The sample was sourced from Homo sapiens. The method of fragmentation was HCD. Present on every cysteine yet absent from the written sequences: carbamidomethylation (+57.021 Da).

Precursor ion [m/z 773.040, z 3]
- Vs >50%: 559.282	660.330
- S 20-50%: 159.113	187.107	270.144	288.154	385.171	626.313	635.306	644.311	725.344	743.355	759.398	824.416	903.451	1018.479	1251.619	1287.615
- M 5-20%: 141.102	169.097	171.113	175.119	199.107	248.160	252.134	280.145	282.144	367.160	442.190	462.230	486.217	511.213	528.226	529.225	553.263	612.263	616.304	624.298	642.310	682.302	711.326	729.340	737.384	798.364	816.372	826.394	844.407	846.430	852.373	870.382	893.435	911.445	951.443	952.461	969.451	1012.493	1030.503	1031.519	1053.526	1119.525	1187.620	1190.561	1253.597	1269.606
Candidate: SVTPATDGSITPATDGSVTPATDR, firm
Chemical formula: C95H157N27O40; Explained intensity: 64%; Protein match: CaM kinase-like vesicle-associated protein (CAMKV, Q8NCB2); Taxon: Homo sapiens; Observed mass: 2316.098 Da; Order not fixed by the main ion series: S1-V2, P4-G8, I10-T11, A21-D23
Marked peaks:
660.330	y6
559.282	y5
903.451	y9
759.398	y7
385.171	internal-PATD
187.107	b2
644.311	y13++
270.144	b3-H2O
1287.615	y13
1018.479	y10
288.154	b3
635.306	y13-H2O++
159.113	a2
1012.493	b11-H2O
1119.525	y11
846.430	y8
169.097	b2-H2O
175.119	y1
280.145	y5++
911.445	b10-H2O
1030.503	b11
442.190	internal-PATDG
199.107	internal-TP
529.225	internal-PATDGS
1269.606	y13-H2O
729.340	b8
798.364	b9-H2O
711.326	b8-H2O
816.372	b9
1190.561	y12
171.113	internal-TP-CO
462.230	y4